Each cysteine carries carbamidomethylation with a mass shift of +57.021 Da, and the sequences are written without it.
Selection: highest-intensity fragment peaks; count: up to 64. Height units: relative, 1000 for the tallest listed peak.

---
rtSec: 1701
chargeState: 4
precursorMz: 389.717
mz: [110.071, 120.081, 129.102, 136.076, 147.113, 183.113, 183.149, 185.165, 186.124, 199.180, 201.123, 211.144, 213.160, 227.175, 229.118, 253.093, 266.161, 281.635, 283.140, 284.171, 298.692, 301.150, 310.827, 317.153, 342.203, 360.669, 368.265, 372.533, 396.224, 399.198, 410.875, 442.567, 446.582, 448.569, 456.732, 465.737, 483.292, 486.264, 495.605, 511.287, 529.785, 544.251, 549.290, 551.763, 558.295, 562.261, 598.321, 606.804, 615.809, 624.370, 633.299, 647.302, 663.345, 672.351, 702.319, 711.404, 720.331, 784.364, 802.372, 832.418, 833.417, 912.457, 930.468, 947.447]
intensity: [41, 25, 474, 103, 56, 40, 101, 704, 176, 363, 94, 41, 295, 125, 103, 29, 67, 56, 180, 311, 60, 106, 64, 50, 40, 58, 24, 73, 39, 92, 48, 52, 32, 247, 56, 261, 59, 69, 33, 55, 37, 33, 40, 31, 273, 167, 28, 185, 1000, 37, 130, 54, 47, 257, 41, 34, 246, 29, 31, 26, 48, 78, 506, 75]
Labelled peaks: imm(H) 110.071, y1-H2O 129.102, imm(Y) 136.076, y1 147.113, internal-IS-H2O 183.113, internal-PI-CO 183.149, a2 185.165, internal-GK 186.124, internal-LL-CO 199.180, internal-IS 201.123, internal-PI 211.144, b2 213.160, internal-LL 227.175, internal-LD 229.118, internal-DH 253.093, y2-H2O 266.161, y4 2+ 281.635, y2 284.171, internal-DGK 301.150, y8 3+ 310.827, y5 2+ 317.153, internal-LLD 342.203, y6 2+ 360.669, y10 3+ 372.533, y3 399.198, y11 3+ 410.875, y12 3+ 448.569, y8-H2O 2+ 456.732, y8 2+ 465.737, y13 3+ 486.264, y9 2+ 529.785, y4-H2O 544.251, y10-H2O 2+ 549.290, y10 2+ 558.295, y4 562.261, y11-H2O 2+ 606.804, y11 2+ 615.809, y5 633.299, internal-PISAYD 647.302, y12-H2O 2+ 663.345, y12 2+ 672.351, y6-H2O 702.319, y6 720.331, y7 833.417, y8-H2O 912.457, y8 930.468
Peptide call: VLLDGKPISAYDHK, probability 0.99
Modified residues: none
Calculated monoisotopic mass: 1554.8406 Da
Explained intensity: 90%
Order not fixed by the main ion series: none

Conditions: Conditions of this sample: run type: standard. The technique used to fragment the peptides was HCD. Sample: chemically synthesised peptides.